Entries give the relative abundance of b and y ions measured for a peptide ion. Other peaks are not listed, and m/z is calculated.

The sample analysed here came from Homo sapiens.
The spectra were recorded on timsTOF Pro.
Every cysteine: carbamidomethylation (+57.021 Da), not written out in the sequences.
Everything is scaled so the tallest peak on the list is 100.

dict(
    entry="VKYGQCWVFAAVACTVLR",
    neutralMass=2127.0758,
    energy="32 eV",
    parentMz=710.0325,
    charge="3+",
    masses=[288.203,387.271,409.731,461.716,488.319,511.250,576.314,584.784,620.303,648.350,655.821,696.876,705.355,719.387,736.345,818.455,889.492,922.424,950.964,960.530,977.489,1021.492,1107.598,1168.561,1206.666,1239.598,1310.635],
    heights=[47.4,45.2,14.8,49.6,43.7,100.0,38.5,41.5,54.1,27.4,45.2,27.4,7.4,74.1,20.0,86.7,91.8,42.2,30.4,45.9,8.1,21.5,28.9,6.7,25.9,7.4,27.4],
    assignment=["y2","y3","y7^2","b7^2","y4","b8^2","b5","b9^2","b10^2","y5","b11^2","y12^2","b12^2","y6","b6","y7","y8","b7","y16^2","y9","b17^2","b8","y10","b9","y11","b10","b11"]
)

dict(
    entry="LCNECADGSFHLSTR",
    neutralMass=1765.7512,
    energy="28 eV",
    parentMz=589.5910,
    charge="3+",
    masses=[274.122,276.167,363.199,380.709,388.165,424.225,452.735,476.283,510.249,517.208,613.342,625.783,690.304,747.326,748.275,760.410,827.341,847.442,863.302,904.464,1019.490,1090.528,1250.558,1379.601],
    heights=[89.0,65.1,76.1,52.3,56.0,47.7,100.0,43.1,53.2,8.3,42.2,49.5,64.2,22.0,20.2,8.3,51.4,10.1,27.5,94.5,34.9,36.7,32.1,41.3],
    assignment=["b2","y2","y3","y6^2","b3","y7^2","y8^2","y4","y9^2","b4","y5","y11^2","y12^2","y13^2","b6","y6","y14^2","y7","b7","y8","y9","y10","y11","y12"]
)

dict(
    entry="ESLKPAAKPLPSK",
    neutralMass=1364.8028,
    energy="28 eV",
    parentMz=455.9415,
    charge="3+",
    masses=[271.171,331.198,413.245,444.282,454.782,458.261,518.829,541.334,618.887,626.351,669.429,697.388,740.466,811.504,825.483,908.556],
    heights=[27.5,100.0,29.0,33.2,28.0,14.0,57.5,71.5,17.6,13.0,21.8,19.2,28.0,10.4,4.7,10.4],
    assignment=["y5^2","y3","b8^2","y4","y9^2","b4","y10^2","y5","y12^2","b6","y6","b7","y7","y8","b8","y9"]
)

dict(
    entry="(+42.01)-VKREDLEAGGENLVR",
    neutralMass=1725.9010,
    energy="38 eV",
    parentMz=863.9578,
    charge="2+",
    masses=[555.325,670.352,783.436,944.480,983.516,1057.564,1172.591,1453.728],
    heights=[78.9,43.7,56.3,42.3,100.0,36.6,62.0,12.7],
    assignment=["b4","b5","b6","y9","b8","y10","y11","b13"]
)

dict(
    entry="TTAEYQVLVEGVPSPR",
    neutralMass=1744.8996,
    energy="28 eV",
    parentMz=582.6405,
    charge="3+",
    masses=[228.632,359.204,403.182,456.257,555.325,566.246,612.346,694.304,741.389,793.373,840.457,906.457,953.541,1005.525,1134.568],
    heights=[59.4,16.0,11.4,100.0,11.4,31.4,39.4,24.6,28.0,27.4,36.6,13.7,10.9,29.2,10.9],
    assignment=["y4^2","y3","b4","y4","y5","b5","y6","b6","y7","b7","y8","b8","y9","b9","b10"]
)